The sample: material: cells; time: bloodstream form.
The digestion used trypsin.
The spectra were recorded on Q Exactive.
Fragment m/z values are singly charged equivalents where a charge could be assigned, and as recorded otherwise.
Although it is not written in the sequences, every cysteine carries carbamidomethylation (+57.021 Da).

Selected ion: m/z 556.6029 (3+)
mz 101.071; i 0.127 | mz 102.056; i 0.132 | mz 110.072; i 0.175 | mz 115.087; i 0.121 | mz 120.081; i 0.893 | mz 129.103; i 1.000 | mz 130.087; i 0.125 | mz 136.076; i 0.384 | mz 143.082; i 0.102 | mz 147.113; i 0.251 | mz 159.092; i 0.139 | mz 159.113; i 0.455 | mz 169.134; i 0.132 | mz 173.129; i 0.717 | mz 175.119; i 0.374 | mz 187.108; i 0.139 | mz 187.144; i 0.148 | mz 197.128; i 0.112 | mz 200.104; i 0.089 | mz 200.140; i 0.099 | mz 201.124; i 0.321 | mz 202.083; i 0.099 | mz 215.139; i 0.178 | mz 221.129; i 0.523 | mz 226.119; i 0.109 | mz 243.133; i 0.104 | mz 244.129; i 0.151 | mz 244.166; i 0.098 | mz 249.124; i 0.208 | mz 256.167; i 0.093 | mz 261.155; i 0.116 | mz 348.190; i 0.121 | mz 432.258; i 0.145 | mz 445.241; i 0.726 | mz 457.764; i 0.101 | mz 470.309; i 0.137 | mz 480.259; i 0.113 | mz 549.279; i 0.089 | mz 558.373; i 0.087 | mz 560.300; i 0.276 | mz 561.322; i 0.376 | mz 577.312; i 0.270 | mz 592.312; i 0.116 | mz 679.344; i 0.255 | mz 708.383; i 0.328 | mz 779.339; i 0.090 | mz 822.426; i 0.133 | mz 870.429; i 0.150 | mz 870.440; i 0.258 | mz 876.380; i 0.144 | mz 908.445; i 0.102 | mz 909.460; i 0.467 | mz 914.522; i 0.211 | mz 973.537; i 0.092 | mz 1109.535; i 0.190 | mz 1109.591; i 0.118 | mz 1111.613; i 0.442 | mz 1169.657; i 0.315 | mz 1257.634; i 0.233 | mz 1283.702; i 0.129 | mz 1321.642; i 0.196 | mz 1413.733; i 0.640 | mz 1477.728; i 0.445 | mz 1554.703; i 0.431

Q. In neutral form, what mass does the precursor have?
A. It is 1666.787 Da, since (m/z − 1.00728) × 3 gives that value.

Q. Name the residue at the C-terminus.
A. Lysine, i.e. K.

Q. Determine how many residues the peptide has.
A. The peptide is 15 residues long.

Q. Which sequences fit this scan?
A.
* ISDDKGMELSFPSNK 0.99

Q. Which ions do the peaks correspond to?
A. y1 = 147.113; y2 = 261.155; y3 = 348.190; y4 = 445.241; y5 = 592.312; y6 = 679.344; y10 = 1109.535; y14 = 1554.703; b2 = 201.124; b8 = 876.380; y1-H2O = 129.103; y1-NH3 = 130.087; y2-NH3 = 244.129; a2 = 173.129; imm(E) = 102.056; imm(F) = 120.081

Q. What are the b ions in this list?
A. b2 and b8.

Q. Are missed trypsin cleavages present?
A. Missed cleavage count: 1; located after K5.

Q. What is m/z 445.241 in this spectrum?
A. m/z 445.241 represents y4, namely the last 4 residues (PSNK), charge 1+.

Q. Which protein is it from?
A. 75 kDa invariant surface glycoprotein (Tb05.29K2.250, Q57VX7), residues 89 to 103.